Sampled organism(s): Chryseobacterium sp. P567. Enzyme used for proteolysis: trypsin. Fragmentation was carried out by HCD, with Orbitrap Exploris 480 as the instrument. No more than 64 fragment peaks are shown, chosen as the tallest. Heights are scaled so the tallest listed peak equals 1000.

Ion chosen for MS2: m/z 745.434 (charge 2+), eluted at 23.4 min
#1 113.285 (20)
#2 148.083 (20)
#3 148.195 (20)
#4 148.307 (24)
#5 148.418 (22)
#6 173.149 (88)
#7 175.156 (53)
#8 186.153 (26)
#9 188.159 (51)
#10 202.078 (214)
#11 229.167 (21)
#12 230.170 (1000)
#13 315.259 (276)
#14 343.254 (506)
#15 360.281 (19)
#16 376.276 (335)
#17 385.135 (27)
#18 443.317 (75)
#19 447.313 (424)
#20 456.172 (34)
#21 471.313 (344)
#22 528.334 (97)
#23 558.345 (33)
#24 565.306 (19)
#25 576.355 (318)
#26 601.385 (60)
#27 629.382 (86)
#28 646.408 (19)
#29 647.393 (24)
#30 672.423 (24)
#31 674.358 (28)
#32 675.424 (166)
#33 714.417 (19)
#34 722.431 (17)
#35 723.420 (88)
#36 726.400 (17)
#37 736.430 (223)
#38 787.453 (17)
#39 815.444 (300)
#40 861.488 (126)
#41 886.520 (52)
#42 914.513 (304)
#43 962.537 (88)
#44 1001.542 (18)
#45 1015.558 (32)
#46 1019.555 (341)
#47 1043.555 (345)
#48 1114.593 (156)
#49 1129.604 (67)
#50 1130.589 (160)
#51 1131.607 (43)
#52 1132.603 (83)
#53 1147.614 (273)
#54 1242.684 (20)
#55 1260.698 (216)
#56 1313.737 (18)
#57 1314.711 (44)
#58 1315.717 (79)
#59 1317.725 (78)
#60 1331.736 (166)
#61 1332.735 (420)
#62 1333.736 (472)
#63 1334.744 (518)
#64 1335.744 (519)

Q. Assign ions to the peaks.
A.
  376.276 y1
  447.313 y2
  576.355 y3
  675.424 y4
  861.488 y6
  962.537 y7
  1019.555 y8
  1147.614 y9
  343.254 b1
  471.313 b2
  528.334 b3
  629.382 b4
  815.444 b6
  914.513 b7
  1043.555 b8
  1114.593 b9
  558.345 y3-H2O
  1001.542 y8-H2O
  1129.604 y9-H2O
  1130.589 y9-NH3
  565.306 y9-H2O++
  726.400 b5-H2O
  315.259 a1
  443.317 a2
  601.385 a4
  787.453 a6
  886.520 a7
  1015.558 a8
  736.430 prec-H2O++
  230.170 intact tag

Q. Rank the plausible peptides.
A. [+229.1629]-LQGTN[+0.9840]AVEAK[+229.1629] (prob. 0.95)

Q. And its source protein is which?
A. Succinate--CoA ligase [ADP-forming] subunit beta (sucC, A0A1Z3W4L7, Chryseobacterium indologenes), residues 359 to 368 (not unique: other genes encoding it, 1).

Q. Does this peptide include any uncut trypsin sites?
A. None were missed.